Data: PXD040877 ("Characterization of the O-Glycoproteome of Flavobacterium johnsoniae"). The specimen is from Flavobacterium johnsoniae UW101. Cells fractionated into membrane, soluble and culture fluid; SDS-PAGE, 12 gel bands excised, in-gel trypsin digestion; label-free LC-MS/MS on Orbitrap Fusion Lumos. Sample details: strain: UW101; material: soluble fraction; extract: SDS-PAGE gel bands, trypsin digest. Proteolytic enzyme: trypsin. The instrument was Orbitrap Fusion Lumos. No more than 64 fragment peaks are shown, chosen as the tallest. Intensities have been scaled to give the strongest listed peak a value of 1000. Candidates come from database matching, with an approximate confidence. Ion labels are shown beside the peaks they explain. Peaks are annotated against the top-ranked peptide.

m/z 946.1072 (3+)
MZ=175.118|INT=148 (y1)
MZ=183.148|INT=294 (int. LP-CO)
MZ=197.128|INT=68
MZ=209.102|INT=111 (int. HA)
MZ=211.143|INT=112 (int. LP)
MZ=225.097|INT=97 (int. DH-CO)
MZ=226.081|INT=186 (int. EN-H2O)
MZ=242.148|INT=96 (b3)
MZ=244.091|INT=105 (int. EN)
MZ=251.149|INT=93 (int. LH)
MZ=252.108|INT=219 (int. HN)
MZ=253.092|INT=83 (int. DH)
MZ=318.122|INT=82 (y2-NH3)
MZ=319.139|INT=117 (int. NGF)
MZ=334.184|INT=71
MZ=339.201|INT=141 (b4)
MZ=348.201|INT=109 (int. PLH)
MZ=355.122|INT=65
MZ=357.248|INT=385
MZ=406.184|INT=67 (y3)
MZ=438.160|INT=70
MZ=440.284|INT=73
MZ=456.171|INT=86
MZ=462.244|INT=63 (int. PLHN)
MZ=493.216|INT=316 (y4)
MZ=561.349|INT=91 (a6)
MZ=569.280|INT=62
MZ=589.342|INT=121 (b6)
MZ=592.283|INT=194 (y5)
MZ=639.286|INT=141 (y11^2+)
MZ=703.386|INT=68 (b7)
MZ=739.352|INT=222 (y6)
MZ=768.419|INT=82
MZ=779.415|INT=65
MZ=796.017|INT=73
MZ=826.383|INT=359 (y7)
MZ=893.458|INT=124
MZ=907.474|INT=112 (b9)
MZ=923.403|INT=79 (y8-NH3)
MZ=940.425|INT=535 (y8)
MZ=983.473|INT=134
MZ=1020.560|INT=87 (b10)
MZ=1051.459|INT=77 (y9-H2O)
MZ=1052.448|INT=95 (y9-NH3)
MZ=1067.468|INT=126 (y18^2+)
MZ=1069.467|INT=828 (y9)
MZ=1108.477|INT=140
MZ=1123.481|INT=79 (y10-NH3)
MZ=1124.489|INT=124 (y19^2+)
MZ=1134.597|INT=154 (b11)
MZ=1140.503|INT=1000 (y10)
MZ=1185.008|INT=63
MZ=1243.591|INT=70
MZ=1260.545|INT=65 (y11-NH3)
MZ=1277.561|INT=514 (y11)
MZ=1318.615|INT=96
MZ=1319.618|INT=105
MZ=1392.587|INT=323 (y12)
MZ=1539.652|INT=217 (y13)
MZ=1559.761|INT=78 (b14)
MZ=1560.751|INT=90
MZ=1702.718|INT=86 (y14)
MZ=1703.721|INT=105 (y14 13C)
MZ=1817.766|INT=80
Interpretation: AGLPLHNGFLNYFDHAENSFVSAC(+57.02)R
Certainty: 99%
Modified residues: carbamidomethylation on C24
Monoisotopic mass: 2835.3187 Da
Precursor error: -6.7 ppm
Explained intensity: 81%
Cleavages seen: 19 of 24
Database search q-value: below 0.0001
From protein: Uracil phosphoribosyltransferase (upp, A5FL52)
Residues: 82-106
Measured neutral mass: 2835.300 Da
Order not shown by the fragments: A1-L3, L5-H6, G8-F9, A23-C24